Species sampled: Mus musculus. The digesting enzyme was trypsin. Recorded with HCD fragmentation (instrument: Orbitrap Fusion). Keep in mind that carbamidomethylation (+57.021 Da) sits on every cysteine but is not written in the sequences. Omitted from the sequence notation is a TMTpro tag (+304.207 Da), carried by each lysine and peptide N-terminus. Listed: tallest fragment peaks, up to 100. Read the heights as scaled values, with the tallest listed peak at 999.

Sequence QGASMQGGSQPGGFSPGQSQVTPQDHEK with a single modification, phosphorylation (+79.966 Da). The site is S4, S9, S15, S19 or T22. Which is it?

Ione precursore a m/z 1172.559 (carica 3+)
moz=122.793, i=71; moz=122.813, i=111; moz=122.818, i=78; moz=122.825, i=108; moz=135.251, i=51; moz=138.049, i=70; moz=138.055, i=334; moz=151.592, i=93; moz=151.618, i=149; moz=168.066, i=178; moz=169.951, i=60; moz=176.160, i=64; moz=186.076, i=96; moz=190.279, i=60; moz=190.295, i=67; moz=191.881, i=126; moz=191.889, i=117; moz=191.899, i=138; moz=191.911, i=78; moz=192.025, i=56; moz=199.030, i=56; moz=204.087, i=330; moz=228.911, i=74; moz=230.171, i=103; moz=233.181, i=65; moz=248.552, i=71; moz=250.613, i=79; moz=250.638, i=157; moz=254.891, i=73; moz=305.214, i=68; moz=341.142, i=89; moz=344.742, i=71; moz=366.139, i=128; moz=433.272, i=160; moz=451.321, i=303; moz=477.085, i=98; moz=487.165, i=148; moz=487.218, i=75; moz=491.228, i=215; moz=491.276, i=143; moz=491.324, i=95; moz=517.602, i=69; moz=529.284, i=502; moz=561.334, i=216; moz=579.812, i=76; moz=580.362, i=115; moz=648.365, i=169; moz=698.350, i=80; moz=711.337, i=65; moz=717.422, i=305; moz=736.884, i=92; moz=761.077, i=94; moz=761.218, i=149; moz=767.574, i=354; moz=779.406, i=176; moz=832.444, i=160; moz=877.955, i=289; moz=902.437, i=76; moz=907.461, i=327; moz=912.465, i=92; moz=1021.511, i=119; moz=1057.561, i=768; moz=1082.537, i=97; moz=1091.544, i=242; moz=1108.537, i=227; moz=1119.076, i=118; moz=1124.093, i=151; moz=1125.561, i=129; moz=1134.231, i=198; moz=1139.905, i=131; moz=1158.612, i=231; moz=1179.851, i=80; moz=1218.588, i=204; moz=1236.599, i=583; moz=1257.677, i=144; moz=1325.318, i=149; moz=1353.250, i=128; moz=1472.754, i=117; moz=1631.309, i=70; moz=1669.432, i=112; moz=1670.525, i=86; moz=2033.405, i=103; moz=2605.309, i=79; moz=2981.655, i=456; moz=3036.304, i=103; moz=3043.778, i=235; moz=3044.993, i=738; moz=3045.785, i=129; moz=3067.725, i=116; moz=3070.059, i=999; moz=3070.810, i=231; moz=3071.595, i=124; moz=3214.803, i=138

The ion evidence from y10++ at 736.884, y13++ at 877.955 and y10 at 1472.754 matches a modified S15 and not a modification on S19. Modification at S15 explains b9 at 1108.537 and b10 at 1236.599; modification at S9 does not. S15, not T22, is consistent with y13++ at 877.955, y7 at 1158.612 and y8 at 1257.677. The modification is located at S15, i.e. QGASMQGGSQPGGFS(ph)PGQSQVTPQDHEK.

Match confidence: very high
Explained peaks: 305.21 intact tag, 433.27 b1, 451.32 y1, 529.28 y6++, 561.33 b3, 579.81 y7++, 580.36 y2, 648.37 b4, 717.42 y3, 736.88 y10++, 779.41 b5, 832.44 y4, 877.96 y13++, 907.46 b6, 912.47 y14-H3PO4++, 1021.51 b8, 1057.56 y6, 1091.54 y18-H3PO4++, 1108.54 b9, 1139.91 precursor-H3PO4+++, 1158.61 y7, 1218.59 b10-H2O, 1236.60 b10, 1257.68 y8, 1472.75 y10